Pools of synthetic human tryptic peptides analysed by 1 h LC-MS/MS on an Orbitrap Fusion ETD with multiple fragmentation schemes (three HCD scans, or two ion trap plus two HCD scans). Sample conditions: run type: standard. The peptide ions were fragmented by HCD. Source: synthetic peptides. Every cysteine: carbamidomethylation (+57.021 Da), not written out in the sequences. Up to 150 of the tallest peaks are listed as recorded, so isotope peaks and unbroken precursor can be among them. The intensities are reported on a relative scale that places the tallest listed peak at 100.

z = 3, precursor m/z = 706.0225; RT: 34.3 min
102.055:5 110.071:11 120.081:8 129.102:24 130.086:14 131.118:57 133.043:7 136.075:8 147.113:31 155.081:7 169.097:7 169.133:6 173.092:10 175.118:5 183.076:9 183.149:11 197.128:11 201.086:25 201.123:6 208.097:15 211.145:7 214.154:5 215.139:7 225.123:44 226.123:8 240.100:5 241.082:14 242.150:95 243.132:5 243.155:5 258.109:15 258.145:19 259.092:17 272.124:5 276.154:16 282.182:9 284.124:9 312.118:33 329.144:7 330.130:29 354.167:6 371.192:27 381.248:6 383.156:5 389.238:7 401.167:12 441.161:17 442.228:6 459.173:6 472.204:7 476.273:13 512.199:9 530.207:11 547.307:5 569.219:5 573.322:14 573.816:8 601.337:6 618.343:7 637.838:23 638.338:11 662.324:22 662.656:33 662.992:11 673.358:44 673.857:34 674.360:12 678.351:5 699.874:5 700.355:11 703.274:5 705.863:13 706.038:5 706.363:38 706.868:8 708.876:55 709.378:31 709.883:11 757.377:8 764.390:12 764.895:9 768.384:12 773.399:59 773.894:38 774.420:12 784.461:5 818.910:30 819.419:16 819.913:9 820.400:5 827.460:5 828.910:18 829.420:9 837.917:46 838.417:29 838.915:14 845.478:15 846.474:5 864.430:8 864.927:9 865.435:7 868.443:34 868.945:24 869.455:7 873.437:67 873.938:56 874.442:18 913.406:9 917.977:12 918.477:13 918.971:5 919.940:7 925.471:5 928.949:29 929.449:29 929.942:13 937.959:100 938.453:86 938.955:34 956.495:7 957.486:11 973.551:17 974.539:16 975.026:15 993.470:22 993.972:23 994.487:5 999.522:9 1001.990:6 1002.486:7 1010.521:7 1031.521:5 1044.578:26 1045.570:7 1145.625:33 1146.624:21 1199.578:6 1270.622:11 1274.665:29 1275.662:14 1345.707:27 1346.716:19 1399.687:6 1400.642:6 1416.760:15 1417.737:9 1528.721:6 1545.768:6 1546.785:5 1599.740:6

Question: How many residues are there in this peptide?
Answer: Peptide length = 20 residues.

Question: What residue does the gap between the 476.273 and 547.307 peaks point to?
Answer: Observed difference: 71.034. Matching residue: alanine (A). Residue mass: 71.037.

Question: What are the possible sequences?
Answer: LQEAEEAAETAQARAASLEK
Confidence in the match: 0.99

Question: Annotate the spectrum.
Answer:
937.959	y18++
242.150	b2
938.453	y18++ iso1
873.437	y17++
773.399	y15++
873.938	y17++ iso1
708.876	y14++
837.917	y16++
673.358	y13++
225.123	b2-NH3
773.894	y15++ iso1
938.955	y18++ iso2
673.857	y13++ iso1
1145.625	y11
312.118	int(EAE-H2O)
709.378	y14++ iso1
147.113	y1
929.449	y18-H2O++ iso1
928.949	y18-H2O++
1274.665	y12
330.130	int(EAE)
838.417	y16++ iso1
1345.707	y13
371.192	b3
1044.578	y10
201.086	int(EA)
129.102	y1-H2O
993.972	y19-NH3++ iso1
637.838	y12++
993.470	y19-NH3++
1146.624	y11 iso1
1346.716	y13 iso1
258.145	y2-H2O
828.910	y16-H2O++
874.442	y17++ iso2
259.092	int(EE)
973.551	y9
276.154	y2
258.109	int(QE)
845.478	y8
1416.760	y14
838.915	y16++ iso2
573.322	y11++
1275.662	y12 iso1
241.082	int(EE-H2O)
130.086	y1-NH3
476.273	y4
764.390	y15-H2O++
674.360	y13++ iso2
401.167	int(AEEA)
709.883	y14++ iso2
638.338	y12++ iso1
700.355	prec-NH3+++
173.092	int(TA)
864.927	y17-H2O++ iso1
764.895	y15-H2O++ iso1
183.076	int(EA-H2O)
864.430	y17-H2O++
389.238	y3
155.081	int(TA-H2O)
215.139	int(LE-CO)
329.144	int(QEA)
865.435	y17-H2O++ iso2
618.343	y6
1002.486	y19++ iso1
1545.768	y15
201.123	int(SL)
459.173	int(EAEE)
442.228	b4
354.167	b3-NH3
1001.990	y19++
214.154	a2
243.132	int(LE)
240.100	int(QE-H2O)
547.307	y5
102.055	immonium E
272.124	int(EAA)
699.874	y14-H2O++
243.155	b2 iso1
827.460	y8-H2O

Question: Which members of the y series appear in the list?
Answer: y1, y2, y3, y4, y5, y6, y8, y9, y10, y11, y12, y13, y14, y15, y16, y17, y18 and y19.

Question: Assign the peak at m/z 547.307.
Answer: The identity of the m/z 547.307 peak is y5: the last 5 residues (ASLEK), charge 1+.